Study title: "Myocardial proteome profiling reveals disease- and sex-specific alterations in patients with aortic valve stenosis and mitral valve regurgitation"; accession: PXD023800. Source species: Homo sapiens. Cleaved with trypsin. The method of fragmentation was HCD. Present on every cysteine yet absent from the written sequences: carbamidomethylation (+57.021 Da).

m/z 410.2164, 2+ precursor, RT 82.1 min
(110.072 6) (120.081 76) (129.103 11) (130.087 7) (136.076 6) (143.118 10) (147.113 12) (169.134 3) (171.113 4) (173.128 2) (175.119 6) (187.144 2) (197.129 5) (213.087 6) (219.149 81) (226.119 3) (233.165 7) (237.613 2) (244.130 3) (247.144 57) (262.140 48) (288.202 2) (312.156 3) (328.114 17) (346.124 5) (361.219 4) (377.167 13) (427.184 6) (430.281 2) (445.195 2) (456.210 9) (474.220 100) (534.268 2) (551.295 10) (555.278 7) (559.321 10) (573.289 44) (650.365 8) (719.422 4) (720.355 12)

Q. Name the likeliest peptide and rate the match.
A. VFVPDDK 99%

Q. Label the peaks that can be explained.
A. 120.08 (immonium F), 129.10 (y(1)-H2O), 130.09 (y(1)-NH3), 147.11 (y(1)), 169.13 (internal-VP-CO), 197.13 (internal-VP), 213.09 (internal-PD), 219.15 (a(2)), 237.61 (y(4)^2), 244.13 (y(2)-H2O), 247.14 (b(2)), 262.14 (y(2)), 312.16 (internal-VPD), 328.11 (internal-PDD), 377.17 (y(3)), 427.18 (internal-VPDD), 456.21 (y(4)-H2O), 474.22 (y(4)), 555.28 (y(5)-H2O), 573.29 (y(5)), 720.36 (y(6))